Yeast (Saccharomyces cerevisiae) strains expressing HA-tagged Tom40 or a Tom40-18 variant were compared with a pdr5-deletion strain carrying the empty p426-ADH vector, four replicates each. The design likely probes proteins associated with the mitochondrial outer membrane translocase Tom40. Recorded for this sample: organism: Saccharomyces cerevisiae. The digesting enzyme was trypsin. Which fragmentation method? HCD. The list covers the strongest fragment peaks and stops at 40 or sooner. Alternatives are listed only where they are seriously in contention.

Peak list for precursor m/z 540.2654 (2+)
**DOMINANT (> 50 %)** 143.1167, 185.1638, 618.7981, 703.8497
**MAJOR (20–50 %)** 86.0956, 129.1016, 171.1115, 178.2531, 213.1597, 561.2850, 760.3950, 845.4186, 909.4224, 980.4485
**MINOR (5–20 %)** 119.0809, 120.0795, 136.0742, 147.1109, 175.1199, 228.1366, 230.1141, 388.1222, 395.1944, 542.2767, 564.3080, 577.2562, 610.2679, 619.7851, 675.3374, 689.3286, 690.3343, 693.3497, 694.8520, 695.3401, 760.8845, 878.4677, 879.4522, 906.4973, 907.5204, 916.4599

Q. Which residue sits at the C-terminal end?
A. Lysine (K).

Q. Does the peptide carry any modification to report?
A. Yes, record oxidation on M7.

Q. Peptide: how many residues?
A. The peptide is 9 residues long.

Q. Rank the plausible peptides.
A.
1) VAGYFFM[+15.9949]TK	99%

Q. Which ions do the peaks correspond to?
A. 120.0795 -> F immonium; 129.1016 -> y1-H2O; 136.0742 -> Y immonium; 143.1167 -> a2; 147.1109 -> y1; 171.1115 -> b2; 228.1366 -> b3; 395.1944 -> y3; 689.3286 -> y5; 845.4186 -> y7-CH4SO; 909.4224 -> y7; 980.4485 -> y8

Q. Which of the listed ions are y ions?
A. y1, y3, y5, y7 and y8.